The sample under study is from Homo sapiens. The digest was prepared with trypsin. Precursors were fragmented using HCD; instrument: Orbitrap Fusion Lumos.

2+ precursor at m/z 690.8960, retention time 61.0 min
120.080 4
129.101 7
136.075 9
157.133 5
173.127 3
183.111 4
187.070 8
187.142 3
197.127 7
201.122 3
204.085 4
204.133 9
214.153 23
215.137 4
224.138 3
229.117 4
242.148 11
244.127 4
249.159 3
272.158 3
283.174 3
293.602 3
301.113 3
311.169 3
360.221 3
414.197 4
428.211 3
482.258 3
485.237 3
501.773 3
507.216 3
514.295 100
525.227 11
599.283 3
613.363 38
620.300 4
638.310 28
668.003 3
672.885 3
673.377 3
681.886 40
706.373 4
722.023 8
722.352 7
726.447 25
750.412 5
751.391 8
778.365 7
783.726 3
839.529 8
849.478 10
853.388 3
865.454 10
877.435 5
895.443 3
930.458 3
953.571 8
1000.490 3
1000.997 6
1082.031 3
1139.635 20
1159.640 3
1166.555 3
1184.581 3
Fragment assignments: -
Matches: unassigned
Measured neutral mass: 1379.777 Da